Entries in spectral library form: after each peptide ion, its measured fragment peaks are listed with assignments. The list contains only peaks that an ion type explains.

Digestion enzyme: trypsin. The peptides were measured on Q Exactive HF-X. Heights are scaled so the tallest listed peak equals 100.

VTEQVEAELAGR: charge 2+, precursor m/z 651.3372
(101.070,20) "Q immonium"
(102.055,26) "E immonium"
(173.127,34) "a(2)+"
(175.117,34) "y(1)+"
(183.112,44) "b(2)-H2O+"
(201.122,27) "b(2)+"
(232.139,17) "y(2)+"
(303.175,16) "y(3)+"
(312.153,16) "b(3)-H2O+"
(359.153,20) "int TEQ"
(416.259,22) "y(4)+"
(458.220,17) "b(4)+"
(545.299,14) "y(5)+"
(616.339,54) "y(6)+"
(745.378,100) "y(7)+"
(844.449,63) "y(8)+"
(955.474,15) "y(9)-NH3+"
(972.501,37) "y(9)+"
(1101.540,27) "y(10)+"
Estimated confidence: confident, 99%

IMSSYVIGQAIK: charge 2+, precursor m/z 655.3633
(101.071,4) "Q immonium"
(104.053,9) "M immonium"
(129.102,22) "y(1)-H2O+"
(130.086,8) "y(1)-NH3+"
(136.075,22) "Y immonium"
(147.112,15) "y(1)+"
(158.091,3) "int GQ-CO"
(185.128,3) "int AI"
(185.163,4) "int VI-CO"
(186.086,4) "int GQ"
(213.159,5) "int VI"
(217.136,100) "a(2)+"
(219.079,6) "int MS"
(245.131,26) "b(2)+"
(251.102,4) "int SY"
(257.123,9) "int GQA"
(260.196,5) "y(2)+"
(299.171,3) "int IGQ"
(320.123,11) "int SSY-H2O"
(331.233,8) "y(3)+"
(332.161,7) "b(3)+"
(338.133,7) "int SSY"
(350.169,4) "int SYV"
(370.206,10) "int IGQA"
(419.191,5) "b(4)+"
(437.202,14) "int SSYV"
(459.289,7) "y(4)+"
(516.312,36) "y(5)+"
(629.395,34) "y(6)+"
(728.463,24) "y(7)+"
(891.528,12) "y(8)+"
(978.554,12) "y(9)+"
(1065.587,49) "y(10)+"
(1196.631,9) "y(11)+"
Estimated confidence: confident, 99%